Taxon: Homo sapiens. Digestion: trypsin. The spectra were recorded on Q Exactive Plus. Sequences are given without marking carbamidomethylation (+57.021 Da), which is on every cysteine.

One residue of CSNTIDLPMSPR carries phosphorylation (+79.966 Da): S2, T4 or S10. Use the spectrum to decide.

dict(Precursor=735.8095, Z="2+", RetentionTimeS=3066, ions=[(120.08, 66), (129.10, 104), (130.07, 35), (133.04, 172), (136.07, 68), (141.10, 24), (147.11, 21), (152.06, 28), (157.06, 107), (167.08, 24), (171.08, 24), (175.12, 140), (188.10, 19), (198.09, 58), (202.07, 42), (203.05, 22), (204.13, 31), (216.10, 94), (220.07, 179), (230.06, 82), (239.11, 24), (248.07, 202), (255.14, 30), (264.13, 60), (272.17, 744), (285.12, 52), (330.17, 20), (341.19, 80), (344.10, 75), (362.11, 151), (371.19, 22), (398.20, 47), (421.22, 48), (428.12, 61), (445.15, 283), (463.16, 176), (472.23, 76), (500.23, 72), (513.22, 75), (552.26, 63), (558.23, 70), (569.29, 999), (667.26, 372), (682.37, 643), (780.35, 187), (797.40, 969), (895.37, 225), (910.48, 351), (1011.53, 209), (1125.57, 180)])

The site is S10, that is, CSNTIDLPMS[Phospho]PR. ion(s): y5 at 667.26, y6 at 780.35 and y7 at 895.37 | fits: S10 | does not fit: T4. The ion evidence from b2 at 248.07, y5 at 667.26 and y7 at 895.37 matches a modified S10 and not a modification on S2.

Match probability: 99%
Peak assignments:
ion	m/z
a1	133.04
y1	175.12
internal-NT-CO	188.10
internal-NT-H2O	198.09
internal-NT	216.10
a2	220.07
b2-H2O	230.06
b2	248.07
y2-NH3	255.14
y2	272.17
internal-TID	330.17
y3-H3PO4	341.19
b3-H2O	344.10
b3	362.11
b4-H2O	445.15
b4	463.16
y4-H3PO4	472.23
b5-H2O	558.23
y5-H3PO4	569.29
y5	667.26
y6-H3PO4	682.37
y6	780.35
y7-H3PO4	797.40
y7	895.37
y8-H3PO4	910.48
y9-H3PO4	1011.53
y10-H3PO4	1125.57